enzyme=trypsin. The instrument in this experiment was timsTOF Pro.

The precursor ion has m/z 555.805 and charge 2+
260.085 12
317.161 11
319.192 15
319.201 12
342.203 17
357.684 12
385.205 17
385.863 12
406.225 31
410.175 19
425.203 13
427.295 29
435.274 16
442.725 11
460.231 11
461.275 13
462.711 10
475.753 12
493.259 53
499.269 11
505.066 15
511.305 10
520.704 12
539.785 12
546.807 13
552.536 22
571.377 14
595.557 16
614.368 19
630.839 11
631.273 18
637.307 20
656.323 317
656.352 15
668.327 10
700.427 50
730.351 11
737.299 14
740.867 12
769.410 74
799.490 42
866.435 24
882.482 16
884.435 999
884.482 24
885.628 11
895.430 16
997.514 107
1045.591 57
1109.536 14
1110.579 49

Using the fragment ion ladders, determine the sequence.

The neutral mass calculated from the precursor m/z 555.805 and charge 2+ is 1109.595 Da.

The y-ion series, read from the C-terminus, with a start of 19.018 (water plus a proton):
y 319.201: +300.183 = a gap (residues unknown)
y 406.225: +87.024 = S
y 493.259: +87.034 = S
y 656.323: +163.064 = Y
y 769.410: +113.087 = L/I
y 884.435: +115.025 = D
y 997.514: +113.079 = L/I
Subtract the last y ion from the whole peptide (MH+): 113.09 = L/I

What the steps support is LLDLYSS[300.183 Da]; they leave the rest open. Read L as L or I.

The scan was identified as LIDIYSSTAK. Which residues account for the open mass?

TAK accounts for the 300.183 gap (calc. 300.180).
The peptide's calculated mass is 1109.597 Da.

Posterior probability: 0.99
Fragment annotation:
mz,ion
319.201,y3+
342.203,b3+
385.205,y7++
406.225,y4+
442.725,y8++
493.259,y5+
499.269,y9++
546.807,prec-H2O++
656.323,y6+
769.410,y7+
866.435,y8-H2O+
884.435,y8+
997.514,y9+